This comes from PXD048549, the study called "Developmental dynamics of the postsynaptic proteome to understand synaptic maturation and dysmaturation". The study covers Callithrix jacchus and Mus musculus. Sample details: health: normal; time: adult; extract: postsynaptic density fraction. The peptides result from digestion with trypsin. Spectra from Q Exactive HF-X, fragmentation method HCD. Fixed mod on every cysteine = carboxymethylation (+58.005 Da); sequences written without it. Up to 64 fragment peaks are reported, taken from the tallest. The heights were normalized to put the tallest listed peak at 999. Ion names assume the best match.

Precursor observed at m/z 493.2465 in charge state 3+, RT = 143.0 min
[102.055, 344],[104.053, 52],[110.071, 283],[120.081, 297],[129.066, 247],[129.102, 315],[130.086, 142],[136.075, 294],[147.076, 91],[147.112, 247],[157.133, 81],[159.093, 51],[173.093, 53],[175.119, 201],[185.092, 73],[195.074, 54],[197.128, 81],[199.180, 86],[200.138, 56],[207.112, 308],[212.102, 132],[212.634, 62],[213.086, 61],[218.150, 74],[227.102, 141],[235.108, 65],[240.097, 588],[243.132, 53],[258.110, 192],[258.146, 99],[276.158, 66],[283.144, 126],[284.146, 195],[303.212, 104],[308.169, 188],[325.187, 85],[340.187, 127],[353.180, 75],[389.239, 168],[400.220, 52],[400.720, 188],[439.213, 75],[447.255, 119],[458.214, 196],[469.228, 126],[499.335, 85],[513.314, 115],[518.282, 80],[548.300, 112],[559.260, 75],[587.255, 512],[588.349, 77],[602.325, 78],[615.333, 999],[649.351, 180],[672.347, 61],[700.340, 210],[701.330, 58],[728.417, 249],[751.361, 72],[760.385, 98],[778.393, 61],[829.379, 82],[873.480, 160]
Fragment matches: 147.112 y1 +K | 218.150 y2 +A | 447.255 y4 +TQ | 548.300 y5 +T | 649.351 y6 +T | 778.393 y7 +E | 458.214 b3 +RWD | 587.255 b4 +E | 700.340 b5 +L | 829.379 b6 +E | 129.102 y1-H2O | 130.086 y1-NH3 | 200.138 y2-H2O | 760.385 y7-H2O | 559.260 a4 | 672.347 a5 | 102.055 immonium E | 159.093 immonium W
Sequence: RWDELETTTQAK, firm
Mods: none
Calculated monoisotopic mass: 1476.7209 Da
Bonds covered: 8 of 11
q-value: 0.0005
Precursor neutral mass: 1476.718 Da
Stretches of unproven order: R1-D3, T9-Q10